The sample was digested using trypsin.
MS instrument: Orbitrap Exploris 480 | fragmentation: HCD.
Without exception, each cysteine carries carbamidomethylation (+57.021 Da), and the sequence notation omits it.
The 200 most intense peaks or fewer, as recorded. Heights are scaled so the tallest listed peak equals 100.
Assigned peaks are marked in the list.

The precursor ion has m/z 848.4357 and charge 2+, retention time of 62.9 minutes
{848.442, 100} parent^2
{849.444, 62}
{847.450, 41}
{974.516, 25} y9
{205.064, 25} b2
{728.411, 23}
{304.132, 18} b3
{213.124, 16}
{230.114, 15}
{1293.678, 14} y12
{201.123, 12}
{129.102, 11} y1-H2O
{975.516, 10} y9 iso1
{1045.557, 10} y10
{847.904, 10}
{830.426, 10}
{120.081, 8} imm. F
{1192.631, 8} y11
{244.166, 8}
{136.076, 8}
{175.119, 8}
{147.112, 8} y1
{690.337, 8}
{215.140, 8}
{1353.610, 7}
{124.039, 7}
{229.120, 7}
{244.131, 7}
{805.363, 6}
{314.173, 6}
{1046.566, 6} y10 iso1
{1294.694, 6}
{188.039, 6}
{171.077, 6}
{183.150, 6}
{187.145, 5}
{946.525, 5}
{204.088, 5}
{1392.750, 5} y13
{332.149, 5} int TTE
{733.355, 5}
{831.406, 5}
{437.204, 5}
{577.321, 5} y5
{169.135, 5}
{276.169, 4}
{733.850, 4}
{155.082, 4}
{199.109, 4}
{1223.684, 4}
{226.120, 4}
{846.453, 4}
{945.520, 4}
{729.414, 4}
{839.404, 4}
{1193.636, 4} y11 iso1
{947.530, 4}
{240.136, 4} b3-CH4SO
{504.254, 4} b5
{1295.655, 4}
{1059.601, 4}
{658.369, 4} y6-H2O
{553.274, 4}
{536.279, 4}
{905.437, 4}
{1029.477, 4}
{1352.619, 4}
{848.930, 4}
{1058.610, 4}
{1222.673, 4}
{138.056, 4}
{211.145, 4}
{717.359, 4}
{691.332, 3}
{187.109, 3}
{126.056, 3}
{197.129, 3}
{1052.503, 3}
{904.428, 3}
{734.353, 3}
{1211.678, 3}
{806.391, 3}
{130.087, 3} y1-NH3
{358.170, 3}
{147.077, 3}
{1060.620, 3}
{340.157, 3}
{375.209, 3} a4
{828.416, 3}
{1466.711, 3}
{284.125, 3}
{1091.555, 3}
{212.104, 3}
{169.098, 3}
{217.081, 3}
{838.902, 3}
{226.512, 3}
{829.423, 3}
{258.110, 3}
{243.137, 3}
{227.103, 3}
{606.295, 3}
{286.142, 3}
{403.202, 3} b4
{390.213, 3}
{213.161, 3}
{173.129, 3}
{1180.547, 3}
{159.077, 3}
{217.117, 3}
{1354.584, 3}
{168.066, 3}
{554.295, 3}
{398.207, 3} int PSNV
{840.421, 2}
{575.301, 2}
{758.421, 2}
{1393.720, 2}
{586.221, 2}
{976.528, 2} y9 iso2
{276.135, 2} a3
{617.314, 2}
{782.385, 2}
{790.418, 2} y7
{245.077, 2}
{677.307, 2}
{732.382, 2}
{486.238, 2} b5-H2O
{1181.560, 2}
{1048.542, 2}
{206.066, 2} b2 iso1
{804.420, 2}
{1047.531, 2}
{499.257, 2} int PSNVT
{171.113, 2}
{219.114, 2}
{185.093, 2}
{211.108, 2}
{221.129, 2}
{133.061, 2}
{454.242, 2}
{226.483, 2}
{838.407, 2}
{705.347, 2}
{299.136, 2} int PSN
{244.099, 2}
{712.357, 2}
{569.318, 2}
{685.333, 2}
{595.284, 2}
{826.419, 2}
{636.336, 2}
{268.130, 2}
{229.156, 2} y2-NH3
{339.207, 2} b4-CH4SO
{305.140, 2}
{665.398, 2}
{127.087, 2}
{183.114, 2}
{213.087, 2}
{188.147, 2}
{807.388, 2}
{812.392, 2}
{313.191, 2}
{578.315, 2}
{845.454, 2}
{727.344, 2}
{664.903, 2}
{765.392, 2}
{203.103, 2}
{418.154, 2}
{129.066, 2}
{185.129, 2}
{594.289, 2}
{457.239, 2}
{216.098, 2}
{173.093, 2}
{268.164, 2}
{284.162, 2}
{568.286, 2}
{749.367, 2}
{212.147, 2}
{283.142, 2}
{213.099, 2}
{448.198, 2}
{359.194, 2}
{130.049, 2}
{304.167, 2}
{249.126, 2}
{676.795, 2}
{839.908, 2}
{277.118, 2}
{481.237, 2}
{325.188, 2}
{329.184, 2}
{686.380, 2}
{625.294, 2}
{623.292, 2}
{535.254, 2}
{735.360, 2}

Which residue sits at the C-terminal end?
Residue: lysine (K).

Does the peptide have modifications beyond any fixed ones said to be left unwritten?
Yes - oxidation on M2.

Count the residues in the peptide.
A total of 16 residues.

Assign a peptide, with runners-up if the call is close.
GM[Oxidation]VVTFAPSNVTTEVK (confidence 99%)

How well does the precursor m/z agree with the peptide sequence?
Theory gives m/z 848.4347; the error is then +1.1 ppm.